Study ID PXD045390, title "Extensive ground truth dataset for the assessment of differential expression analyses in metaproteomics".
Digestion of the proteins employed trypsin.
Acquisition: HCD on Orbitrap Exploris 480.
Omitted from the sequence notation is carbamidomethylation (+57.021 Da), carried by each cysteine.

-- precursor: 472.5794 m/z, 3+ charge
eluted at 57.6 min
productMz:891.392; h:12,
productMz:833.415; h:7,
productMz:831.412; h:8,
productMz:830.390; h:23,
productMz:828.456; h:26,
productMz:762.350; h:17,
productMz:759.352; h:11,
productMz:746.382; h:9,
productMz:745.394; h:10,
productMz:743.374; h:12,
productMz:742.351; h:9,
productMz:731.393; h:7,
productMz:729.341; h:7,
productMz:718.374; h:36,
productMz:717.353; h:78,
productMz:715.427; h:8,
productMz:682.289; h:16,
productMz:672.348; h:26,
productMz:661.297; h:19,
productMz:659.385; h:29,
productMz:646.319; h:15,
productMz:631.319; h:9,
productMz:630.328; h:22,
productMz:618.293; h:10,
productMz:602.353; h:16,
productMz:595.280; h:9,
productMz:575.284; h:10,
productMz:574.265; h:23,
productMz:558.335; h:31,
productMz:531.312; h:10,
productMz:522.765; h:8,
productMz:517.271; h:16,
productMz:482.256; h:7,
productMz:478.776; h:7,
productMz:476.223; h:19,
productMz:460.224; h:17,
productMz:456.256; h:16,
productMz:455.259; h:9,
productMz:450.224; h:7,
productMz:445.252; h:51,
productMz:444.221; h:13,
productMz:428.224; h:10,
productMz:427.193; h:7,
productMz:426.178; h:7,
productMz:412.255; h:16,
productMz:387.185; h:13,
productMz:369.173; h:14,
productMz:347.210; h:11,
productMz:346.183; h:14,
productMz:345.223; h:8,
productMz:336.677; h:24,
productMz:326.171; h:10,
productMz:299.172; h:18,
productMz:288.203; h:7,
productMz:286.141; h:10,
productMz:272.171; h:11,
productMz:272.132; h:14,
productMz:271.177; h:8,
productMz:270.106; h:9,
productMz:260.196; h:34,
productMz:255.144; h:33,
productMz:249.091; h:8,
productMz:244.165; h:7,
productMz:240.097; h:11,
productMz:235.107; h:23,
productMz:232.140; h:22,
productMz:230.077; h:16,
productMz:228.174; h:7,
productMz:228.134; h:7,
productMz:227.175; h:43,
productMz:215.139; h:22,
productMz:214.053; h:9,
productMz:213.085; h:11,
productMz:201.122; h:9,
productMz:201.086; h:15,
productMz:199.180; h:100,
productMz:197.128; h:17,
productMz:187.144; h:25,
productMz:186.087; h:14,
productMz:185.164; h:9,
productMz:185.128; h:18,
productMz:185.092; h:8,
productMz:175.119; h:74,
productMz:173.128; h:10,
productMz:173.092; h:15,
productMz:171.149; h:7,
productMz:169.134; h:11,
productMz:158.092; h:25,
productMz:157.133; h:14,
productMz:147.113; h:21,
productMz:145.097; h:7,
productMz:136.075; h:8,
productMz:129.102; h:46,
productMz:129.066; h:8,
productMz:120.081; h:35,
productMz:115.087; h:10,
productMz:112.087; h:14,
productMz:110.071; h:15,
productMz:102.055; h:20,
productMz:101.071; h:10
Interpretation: ILNALETSNNGNR 0.99
Mods: none; Explained intensity: 25%; Backbone bonds with an ion: 9 of 12; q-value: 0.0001
Assignments: [(102.055, "E immonium"), (112.087, "R-NH3 immonium"), (158.092, "y1-NH3"), (175.119, "y1"), (199.180, "a2"), (227.175, "b2"), (272.132, "y2-NH3"), (299.172, "int LNA"), (346.183, "y3"), (412.255, "b4"), (460.224, "y4"), (574.265, "y5"), (595.280, "y11²⁺"), (661.297, "y6"), (762.350, "y7"), (891.392, "y8")]